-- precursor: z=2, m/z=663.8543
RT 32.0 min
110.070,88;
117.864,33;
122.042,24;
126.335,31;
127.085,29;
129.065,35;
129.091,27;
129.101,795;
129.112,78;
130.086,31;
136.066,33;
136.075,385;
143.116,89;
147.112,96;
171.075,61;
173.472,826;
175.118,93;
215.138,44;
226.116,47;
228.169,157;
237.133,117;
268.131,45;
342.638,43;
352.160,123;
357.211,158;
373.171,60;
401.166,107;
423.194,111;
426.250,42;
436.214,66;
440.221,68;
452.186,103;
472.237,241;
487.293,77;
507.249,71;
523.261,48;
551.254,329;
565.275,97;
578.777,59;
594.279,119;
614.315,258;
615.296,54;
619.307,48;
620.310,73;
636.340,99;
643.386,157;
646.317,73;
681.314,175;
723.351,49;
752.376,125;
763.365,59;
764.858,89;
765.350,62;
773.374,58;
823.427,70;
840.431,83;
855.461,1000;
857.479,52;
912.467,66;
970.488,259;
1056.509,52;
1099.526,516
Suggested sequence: VKEDPDGVIAQR (0.99)
Mods: none
Explained intensity: 36%
Backbone bonds with an ion: 7 of 11
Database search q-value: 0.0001
Source protein: Heterogeneous nuclear ribonucleoprotein M (H4Q32_000400, A0ABQ8LJ23)
Observed mass: 1325.694 Da
Order taken from the database: P5-D6, G7-V8, I9-Q11
Ions assigned:
imm. R 129.11
y1+ 175.12
b2+ 228.17
b3+ 357.21
internal KED 373.17
b4+ 472.24
y4+ 487.29
y11++ 614.32
y6+ 643.39
y8+ 855.46
y9+ 970.49
y10+ 1099.53

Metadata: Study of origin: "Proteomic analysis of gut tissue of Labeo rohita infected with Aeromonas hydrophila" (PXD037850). Material from Labeo rohita was analysed. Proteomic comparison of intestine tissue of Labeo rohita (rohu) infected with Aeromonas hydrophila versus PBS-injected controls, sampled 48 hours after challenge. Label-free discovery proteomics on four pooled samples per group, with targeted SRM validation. Recorded for this sample: material: intestine tissue; treatment: vehicle (PBS injection); time: 48 hours post infection. The peptides come from proteins digested with trypsin. Precursors were fragmented using HCD; instrument: Orbitrap Fusion.